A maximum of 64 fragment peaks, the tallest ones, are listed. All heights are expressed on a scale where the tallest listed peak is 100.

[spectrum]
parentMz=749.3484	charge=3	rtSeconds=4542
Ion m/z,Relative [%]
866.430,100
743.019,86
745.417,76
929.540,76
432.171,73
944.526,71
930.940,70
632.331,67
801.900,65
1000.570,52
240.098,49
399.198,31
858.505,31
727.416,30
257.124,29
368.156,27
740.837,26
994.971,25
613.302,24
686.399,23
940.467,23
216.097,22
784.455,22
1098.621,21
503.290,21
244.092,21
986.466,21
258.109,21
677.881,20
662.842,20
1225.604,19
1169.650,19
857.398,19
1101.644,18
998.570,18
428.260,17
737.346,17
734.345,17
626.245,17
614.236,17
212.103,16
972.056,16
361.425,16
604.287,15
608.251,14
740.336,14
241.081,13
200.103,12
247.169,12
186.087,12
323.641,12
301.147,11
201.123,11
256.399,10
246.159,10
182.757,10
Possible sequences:
1. Q[Deamidated]QQEEDEQETAALLEEARK (0.85)
2. QQ[Deamidated]QEEDEQETAALLEEARK (0.10)
PTMs: deamidation on Q1
Elemental formula: C91H148N26O40
Calculated mass: 2245.0346 Da
Bonds covered: 11 of 18
Organism: Homo sapiens
Stretches of unproven order: Q1-Q2, D6-E9, E16-K19
Fragment ions for the first candidate: y4 at 503.290; y5 +E at 632.331; y6 +L at 745.417; y7 +L at 858.505; y8 +A at 929.540; y9 +A at 1000.570; y10 +T at 1101.644; y14 2+ at 801.900; y15 2+ +E at 866.430; y16 2+ +E at 930.940; y17 2+ +Q at 994.971; b2 +Q[Deamidated]Q at 258.109; y6-H2O at 727.416; y17-NH3 2+ at 986.466; b2-H2O at 240.098; b2-NH3 at 241.081; b3-H2O at 368.156; b5-H2O at 626.245; QQ internal at 257.124

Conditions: The sample comes from Homo sapiens. Recorded for this sample: material: cell lysate tryptic digest; method: 1D RP UHPLC-MS/MS, 180 min gradient. Protein cleavage by trypsin. Precursors were fragmented using HCD.